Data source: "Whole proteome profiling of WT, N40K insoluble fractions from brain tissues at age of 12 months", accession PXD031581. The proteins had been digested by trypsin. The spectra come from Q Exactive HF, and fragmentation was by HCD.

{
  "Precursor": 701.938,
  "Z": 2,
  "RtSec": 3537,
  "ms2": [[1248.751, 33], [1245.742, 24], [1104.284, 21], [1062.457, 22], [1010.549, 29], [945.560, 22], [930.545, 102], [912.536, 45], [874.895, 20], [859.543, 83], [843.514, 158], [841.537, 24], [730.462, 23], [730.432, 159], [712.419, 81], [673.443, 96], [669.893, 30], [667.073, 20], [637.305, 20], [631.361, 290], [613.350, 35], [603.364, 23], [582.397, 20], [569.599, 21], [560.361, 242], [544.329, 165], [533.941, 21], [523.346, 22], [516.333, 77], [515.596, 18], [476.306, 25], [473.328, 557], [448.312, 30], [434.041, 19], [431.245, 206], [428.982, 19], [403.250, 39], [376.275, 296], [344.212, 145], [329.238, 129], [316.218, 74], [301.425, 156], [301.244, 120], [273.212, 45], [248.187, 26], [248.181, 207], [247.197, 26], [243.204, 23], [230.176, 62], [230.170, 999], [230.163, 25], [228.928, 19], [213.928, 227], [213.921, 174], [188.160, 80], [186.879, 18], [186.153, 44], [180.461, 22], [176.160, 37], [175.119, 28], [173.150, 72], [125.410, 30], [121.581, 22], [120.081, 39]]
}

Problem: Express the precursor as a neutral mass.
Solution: Take the m/z, subtract 1.00728, multiply what remains by 2, and you get 1401.861 Da.

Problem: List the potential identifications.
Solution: [+229.1629]-NSLSVLSPK[+229.1629], 99%

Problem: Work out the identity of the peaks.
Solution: 230.170 -> whole tag | 473.328 -> y2+ | 376.275 -> y1+ | 631.361 -> b4+ | 560.361 -> y3+ | 431.245 -> b2+ | 544.329 -> b3+ | 730.432 -> b5+ | 843.514 -> b6+ | 344.212 -> b1+ | 930.545 -> b7+ | 673.443 -> y4+ | 859.543 -> y6+ | 712.419 -> b5-H2O+ | 516.333 -> a3+ | 316.218 -> a1+ | 912.536 -> b7-H2O+ | 403.250 -> a2+ | 613.350 -> b4-H2O+ | 841.537 -> y6-H2O+ | 603.364 -> a4+

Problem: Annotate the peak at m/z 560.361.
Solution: The ion y3+ gives the peak at m/z 560.361; it corresponds to the last 3 residues (SPK), charge 1+.

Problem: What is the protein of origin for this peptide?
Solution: Volume-regulated anion channel subunit LRRC8C (Lrrc8c, Q8R502), residues 739 to 747.

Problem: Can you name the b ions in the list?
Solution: b1, b2, b3, b4, b5, b6 and b7.

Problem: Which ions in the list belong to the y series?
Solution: y1, y2, y3, y4 and y6.